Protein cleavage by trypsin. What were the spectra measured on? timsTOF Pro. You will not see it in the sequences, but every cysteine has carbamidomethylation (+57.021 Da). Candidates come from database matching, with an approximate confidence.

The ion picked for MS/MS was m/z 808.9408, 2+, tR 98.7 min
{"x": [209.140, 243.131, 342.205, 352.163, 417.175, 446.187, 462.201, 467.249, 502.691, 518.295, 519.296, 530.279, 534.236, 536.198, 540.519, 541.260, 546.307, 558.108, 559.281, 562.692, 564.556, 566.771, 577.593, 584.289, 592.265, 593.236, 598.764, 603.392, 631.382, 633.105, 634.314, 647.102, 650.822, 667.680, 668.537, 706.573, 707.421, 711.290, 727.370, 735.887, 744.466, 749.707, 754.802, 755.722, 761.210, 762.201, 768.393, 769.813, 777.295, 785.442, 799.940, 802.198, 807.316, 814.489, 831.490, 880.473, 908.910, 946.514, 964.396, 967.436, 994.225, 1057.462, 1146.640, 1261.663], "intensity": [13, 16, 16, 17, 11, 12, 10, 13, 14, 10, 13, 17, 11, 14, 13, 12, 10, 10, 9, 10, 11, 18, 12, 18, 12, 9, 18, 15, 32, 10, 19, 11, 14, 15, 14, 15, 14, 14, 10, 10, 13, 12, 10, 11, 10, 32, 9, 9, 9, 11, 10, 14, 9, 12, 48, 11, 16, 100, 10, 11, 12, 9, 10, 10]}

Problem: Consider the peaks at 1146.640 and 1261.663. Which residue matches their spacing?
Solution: Here the gap is 115.023, a match for aspartate (D) with its residue mass of 115.027.

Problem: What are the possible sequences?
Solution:
  ELLDSIDSLLTELR (99%)

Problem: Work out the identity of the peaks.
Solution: 243.131 -> b2, 342.205 -> LLD internal, 518.295 -> y4, 631.382 -> y5, 744.466 -> y6, 799.940 -> precursor-H2O++, 831.490 -> y7, 946.514 -> y8, 1146.640 -> y10, 1261.663 -> y11

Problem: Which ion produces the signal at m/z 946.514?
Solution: The annotation at m/z 946.514 is y8, which stands for the last 8 residues (DSLLTELR), charge 1+.

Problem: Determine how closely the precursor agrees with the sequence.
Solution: From the calculated m/z, 808.9407, an error of +0.1 ppm follows.

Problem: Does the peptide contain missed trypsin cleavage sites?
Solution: Zero.

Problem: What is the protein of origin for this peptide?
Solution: Nucleotide exchange factor SIL1 (SIL1, Q32KV6), residues 449 to 462.